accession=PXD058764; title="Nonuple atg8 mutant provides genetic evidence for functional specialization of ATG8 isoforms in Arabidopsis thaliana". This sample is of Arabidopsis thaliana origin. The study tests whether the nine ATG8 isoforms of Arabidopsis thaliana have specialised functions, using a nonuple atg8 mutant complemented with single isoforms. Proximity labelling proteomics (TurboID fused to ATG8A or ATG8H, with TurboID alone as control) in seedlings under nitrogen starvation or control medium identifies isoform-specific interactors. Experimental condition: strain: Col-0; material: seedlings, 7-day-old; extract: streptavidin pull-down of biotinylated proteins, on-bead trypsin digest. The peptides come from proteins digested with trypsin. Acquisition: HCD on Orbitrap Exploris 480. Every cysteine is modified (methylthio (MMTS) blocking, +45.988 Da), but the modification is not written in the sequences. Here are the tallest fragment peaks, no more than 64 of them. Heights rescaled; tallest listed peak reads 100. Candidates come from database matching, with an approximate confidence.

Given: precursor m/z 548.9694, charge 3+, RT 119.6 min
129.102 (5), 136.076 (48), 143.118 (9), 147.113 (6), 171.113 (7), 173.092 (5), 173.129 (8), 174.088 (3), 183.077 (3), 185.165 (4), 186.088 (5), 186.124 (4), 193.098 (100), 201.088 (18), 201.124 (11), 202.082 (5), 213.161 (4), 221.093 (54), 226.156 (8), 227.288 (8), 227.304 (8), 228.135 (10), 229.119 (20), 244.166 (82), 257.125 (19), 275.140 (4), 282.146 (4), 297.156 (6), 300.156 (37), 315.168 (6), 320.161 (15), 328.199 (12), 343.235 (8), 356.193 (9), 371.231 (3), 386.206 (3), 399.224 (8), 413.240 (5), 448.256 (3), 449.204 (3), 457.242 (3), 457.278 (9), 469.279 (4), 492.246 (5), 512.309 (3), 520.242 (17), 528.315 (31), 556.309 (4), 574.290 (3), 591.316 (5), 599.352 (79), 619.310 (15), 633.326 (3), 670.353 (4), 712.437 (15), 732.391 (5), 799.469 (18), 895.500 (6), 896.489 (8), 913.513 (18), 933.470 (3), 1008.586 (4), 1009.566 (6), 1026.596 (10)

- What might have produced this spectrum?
  GYVEAVLNSLAANVPK, very high

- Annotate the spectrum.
  129.102 -> y1-H2O; 136.076 -> imm. Y; 143.118 -> internal AV-CO; 147.113 -> y1; 171.113 -> internal AV; 173.092 -> internal EA-CO; 173.129 -> internal SL-CO; 174.088 -> internal NS-CO; 183.077 -> internal EA-H2O; 185.165 -> internal VL-CO; 186.088 -> internal AN; 193.098 -> a2; 201.088 -> internal EA; 201.124 -> internal SL; 202.082 -> internal NS; 213.161 -> internal VL; 221.093 -> b2; 226.156 -> y2-H2O; 228.135 -> internal LN; 229.119 -> internal VE; 244.166 -> y2; 257.125 -> internal AAN; 282.146 -> internal VEA-H2O; 297.156 -> internal LNS-H2O; 300.156 -> internal VEA; 315.168 -> internal LNS; 320.161 -> b3; 343.235 -> y3; 356.193 -> internal AANV; 386.206 -> internal NSLA; 399.224 -> internal VEAV; 413.240 -> internal EAVL; 448.256 -> y9-H2O^2+; 449.204 -> b4; 457.278 -> y4; 492.246 -> a5; 520.242 -> b5; 528.315 -> y5; 591.316 -> a6; 599.352 -> y6; 619.310 -> b6; 712.437 -> y7; 732.391 -> b7; 799.469 -> y8; 895.500 -> y9-H2O; 896.489 -> y9-NH3; 913.513 -> y9; 933.470 -> b9; 1008.586 -> y10-H2O; 1009.566 -> y10-NH3; 1026.596 -> y10

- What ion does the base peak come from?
  The peak at m/z 193.098 is a2: the first 2 residues (GY), charge 1+, minus CO.

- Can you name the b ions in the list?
  b2, b3, b4, b5, b6, b7 and b9.